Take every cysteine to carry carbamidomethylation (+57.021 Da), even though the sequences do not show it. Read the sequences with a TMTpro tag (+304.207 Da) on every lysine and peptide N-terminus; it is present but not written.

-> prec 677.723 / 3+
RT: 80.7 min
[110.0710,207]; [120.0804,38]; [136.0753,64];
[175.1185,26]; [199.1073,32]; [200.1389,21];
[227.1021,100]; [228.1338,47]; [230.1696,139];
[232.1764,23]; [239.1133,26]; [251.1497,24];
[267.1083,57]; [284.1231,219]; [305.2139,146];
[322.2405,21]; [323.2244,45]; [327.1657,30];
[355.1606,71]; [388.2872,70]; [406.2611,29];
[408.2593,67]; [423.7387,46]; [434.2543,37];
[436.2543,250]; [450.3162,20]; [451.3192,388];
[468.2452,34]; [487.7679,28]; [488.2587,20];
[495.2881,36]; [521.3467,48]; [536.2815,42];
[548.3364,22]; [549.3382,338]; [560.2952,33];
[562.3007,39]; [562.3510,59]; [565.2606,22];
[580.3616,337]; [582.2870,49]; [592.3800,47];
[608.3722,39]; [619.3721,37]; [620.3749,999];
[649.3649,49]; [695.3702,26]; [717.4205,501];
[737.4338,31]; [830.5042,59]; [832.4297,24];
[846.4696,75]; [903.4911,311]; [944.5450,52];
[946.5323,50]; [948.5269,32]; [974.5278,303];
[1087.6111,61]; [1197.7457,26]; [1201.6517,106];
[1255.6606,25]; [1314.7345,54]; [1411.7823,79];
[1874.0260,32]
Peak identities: 110.0710 = imm H; 199.1073 = internal PE-CO; 200.1389 = internal LN-CO; 227.1021 = internal PE; 228.1338 = internal LN; 239.1133 = internal HE-CO; 251.1497 = internal IH; 267.1083 = internal HE; 284.1231 = internal PEG; 305.2139 = intact tag; 355.1606 = internal APEG; 408.2593 = a_1; 436.2543 = b_1; 451.3192 = y_1; 468.2452 = internal PEGAL; 521.3467 = a_2; 549.3382 = b_2; 562.3510 = y_2-H2O; 580.3616 = y_2; 582.2870 = internal PEGALN; 592.3800 = a_3; 620.3749 = b_3; 717.4205 = b_4; 830.5042 = y_4; 846.4696 = b_5; 903.4911 = b_6; 944.5450 = y_5; 946.5323 = a_7; 974.5278 = b_7; 1087.6111 = b_8; 1201.6517 = b_9; 1314.7345 = b_10; 1411.7823 = y_10
Possible identities: {"MLAPEGALNIHEK": 0.99}
Modified residues: only the fixed ones
Explained intensity: 82%
Protein's organism: Mus musculus
Order not fixed by the main ion series: none

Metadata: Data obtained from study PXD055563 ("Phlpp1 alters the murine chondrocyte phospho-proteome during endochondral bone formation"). Source organism: Mus musculus. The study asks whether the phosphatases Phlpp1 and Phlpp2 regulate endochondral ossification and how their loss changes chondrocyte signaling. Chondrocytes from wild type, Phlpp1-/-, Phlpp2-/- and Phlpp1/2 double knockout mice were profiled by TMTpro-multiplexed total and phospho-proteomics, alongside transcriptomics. Protease: trypsin. Analysis was carried out on Orbitrap Fusion Lumos.